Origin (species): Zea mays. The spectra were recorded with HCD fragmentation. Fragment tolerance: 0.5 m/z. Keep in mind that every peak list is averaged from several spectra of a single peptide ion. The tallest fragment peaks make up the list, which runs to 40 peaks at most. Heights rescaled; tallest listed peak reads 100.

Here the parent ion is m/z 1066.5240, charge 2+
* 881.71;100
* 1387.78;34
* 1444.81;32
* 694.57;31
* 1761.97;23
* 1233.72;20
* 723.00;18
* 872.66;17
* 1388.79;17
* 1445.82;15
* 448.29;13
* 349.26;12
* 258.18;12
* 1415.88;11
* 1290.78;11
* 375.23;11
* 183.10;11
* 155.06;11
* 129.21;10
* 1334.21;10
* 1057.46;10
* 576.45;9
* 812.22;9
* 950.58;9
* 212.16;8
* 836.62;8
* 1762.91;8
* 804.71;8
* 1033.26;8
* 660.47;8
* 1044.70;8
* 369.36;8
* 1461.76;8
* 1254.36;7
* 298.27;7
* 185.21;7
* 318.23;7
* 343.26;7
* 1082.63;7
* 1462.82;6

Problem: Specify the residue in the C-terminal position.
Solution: R (arginine).

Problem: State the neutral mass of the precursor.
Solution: Taking the proton mass 1.00728 off the m/z and then multiplying by 2 gives 2131.033 Da.

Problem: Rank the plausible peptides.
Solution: EAGLPGYGPGPGENFLQVSSR
P(correct): 0.99

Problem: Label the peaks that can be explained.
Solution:
  881.71 y17 2+
  1387.78 y13
  1444.81 y14
  694.57 y13 2+
  1761.97 y17
  1233.72 y11
  723.00 y14 2+
  872.66 y17-H2O 2+
  1388.79 y13 isotope
  1445.82 y14 isotope
  448.29 y4
  349.26 y3
  258.18 b3
  1290.78 y12
  183.10 b2-H2O
  1057.46 precursor-H2O 2+
  576.45 y5
  950.58 y8
  836.62 y7
  1762.91 y17 isotope
  804.71 y15 2+
  660.47 a7
  343.26 a4